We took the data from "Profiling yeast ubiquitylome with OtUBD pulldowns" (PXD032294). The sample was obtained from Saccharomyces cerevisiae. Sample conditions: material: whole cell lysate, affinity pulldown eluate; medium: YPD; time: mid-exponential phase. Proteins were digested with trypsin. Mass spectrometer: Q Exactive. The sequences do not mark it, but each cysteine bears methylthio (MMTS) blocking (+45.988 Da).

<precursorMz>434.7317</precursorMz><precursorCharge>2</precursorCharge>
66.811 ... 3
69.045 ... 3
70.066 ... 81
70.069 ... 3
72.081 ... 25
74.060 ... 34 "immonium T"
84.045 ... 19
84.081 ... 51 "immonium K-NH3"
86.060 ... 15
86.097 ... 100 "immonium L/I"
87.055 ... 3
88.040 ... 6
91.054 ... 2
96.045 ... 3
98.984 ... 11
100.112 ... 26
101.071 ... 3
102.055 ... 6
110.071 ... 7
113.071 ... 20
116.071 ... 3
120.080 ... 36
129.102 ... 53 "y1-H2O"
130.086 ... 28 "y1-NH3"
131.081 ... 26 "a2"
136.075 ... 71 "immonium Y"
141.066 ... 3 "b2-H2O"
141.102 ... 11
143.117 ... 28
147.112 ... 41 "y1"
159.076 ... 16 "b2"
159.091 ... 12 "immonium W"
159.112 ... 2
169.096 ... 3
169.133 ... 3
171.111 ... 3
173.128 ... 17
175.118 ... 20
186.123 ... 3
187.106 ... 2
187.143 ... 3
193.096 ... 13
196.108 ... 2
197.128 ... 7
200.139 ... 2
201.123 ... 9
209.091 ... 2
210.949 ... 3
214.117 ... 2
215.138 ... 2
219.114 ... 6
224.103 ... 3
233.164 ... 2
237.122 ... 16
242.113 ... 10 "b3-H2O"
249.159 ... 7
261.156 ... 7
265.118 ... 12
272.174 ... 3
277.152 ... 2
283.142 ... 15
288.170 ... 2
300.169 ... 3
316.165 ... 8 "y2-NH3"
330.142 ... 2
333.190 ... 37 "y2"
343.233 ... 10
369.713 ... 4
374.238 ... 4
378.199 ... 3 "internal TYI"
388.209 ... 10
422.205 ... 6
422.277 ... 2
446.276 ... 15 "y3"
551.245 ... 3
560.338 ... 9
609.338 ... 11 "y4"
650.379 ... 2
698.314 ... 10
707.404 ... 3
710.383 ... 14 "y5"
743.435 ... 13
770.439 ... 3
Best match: GTTYIWK [good, 95%]
Bonds covered: 5 of 6 | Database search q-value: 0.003 | Source protein: Antiviral protein SKI8 (SKI8, Q02793) | Species: Saccharomyces cerevisiae